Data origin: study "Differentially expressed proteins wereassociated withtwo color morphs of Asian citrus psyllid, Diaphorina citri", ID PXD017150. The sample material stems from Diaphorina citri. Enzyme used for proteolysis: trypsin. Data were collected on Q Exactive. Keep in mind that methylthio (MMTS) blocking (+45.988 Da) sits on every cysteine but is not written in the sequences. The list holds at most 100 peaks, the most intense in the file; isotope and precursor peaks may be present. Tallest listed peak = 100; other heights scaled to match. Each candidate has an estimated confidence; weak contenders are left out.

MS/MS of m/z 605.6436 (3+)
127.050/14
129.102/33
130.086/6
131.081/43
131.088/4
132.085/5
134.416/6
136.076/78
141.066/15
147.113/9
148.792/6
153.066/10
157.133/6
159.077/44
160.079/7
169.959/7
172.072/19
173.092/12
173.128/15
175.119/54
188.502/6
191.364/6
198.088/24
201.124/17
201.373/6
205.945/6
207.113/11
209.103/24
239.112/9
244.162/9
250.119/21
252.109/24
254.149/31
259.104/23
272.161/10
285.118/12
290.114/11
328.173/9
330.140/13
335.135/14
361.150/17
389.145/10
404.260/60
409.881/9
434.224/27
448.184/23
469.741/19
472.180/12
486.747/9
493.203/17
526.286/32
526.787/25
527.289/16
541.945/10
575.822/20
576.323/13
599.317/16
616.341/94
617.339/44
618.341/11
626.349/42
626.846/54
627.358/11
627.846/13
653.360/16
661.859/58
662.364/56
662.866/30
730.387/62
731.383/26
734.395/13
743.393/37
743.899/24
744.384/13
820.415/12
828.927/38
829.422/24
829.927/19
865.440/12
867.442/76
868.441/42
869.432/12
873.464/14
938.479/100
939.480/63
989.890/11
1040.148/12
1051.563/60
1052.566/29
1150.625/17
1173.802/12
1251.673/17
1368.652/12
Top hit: ASGNYATVIAHNPDTKR 0.99
Modifications: none
Precursor error: +1.0 ppm
Bond coverage: 12 of 16
Neutral mass: 1813.909 Da
Residues the ladder does not order: A1-S2, G3-N4, P13-D14, T15-K16
Assigned peaks: 131.081 a2+, 132.085 a2+ iso1, 136.076 imm(Y), 141.066 b2-H2O+, 159.077 b2+, 160.079 b2+ iso1, 172.072 GN internal, 173.092 AT internal, 173.128 TV-CO internal, 175.119 y1+, 198.088 b3-H2O+, 201.124 TV internal, 209.103 AH internal, 252.109 HN internal, 254.149 ATV-H2O internal, 259.104 SGN internal, 272.161 ATV internal, 330.140 b4+, 335.135 GNY internal, 404.260 y3+, 434.224 y7++, 469.741 y8++, 493.203 b5+, 526.286 y9++, 526.787 y9++ iso1, 527.289 y9++ iso2, 575.822 y10++, 576.323 y10++ iso1, 599.317 y5-NH3+, 616.341 y5+, 617.339 y5+ iso1, 618.341 y5+ iso2, 626.349 y11++, 626.846 y11++ iso1, 661.859 y12++, 662.364 y12++ iso1, 662.866 y12++ iso2, 730.387 y6+, 734.395 y13-H2O++, 743.393 y13++, 743.899 y13++ iso1, 820.415 y15-NH3++, 828.927 y15++, 829.422 y15++ iso1, 829.927 y15++ iso2, 867.442 y7+, 868.441 y7+ iso1, 938.479 y8+, 939.480 y8+ iso1, 1051.563 y9+, 1052.566 y9+ iso1, 1150.625 y10+, 1251.673 y11+